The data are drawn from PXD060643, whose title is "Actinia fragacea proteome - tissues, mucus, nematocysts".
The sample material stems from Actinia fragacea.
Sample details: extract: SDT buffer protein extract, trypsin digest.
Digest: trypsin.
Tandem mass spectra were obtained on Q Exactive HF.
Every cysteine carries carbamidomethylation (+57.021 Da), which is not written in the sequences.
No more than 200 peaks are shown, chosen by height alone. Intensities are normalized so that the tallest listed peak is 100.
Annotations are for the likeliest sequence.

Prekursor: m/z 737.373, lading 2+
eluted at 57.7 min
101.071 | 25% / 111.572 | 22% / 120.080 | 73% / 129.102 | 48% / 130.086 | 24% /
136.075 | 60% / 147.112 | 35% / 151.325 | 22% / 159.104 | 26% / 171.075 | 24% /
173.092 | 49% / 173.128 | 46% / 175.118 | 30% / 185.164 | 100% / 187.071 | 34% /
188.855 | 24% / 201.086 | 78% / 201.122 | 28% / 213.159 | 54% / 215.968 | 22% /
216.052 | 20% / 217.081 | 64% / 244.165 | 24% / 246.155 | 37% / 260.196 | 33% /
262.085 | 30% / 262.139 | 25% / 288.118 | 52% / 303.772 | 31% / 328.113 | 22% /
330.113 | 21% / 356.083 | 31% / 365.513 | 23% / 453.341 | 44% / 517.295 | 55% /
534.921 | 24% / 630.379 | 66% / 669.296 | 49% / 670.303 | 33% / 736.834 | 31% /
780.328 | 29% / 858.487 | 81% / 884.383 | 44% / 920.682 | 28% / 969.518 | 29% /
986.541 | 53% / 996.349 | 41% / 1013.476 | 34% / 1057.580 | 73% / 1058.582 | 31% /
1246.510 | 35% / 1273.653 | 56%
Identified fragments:
147.112 y1 +K
260.196 y2 +L
517.295 y4 +EQ
630.379 y5 +L
858.487 y7 +DL
986.541 y8 +Q
1057.580 y9 +A
1273.653 y11 +SE
201.086 b2 +AE
288.118 b3 +S
129.102 y1-18
130.086 y1-17
969.518 y8-17
173.092 a2
101.071 Imm-Q
1058.582 y9 isotope
Sequence: AESEAQDLLEQLK, confident, 99%
Modifications: none
Formula: C62H104N16O25
Backbone bonds with an ion: 9 of 12
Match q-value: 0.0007
Protein match: Protein diaphanous homolog 2-like isoform X1 (LOC116294643, A0A6P8HZV1)
Location: 1127-1139
Precursor neutral mass: 1472.731 Da
Stretches of unproven order: A1-E2, D7-L8, E10-Q11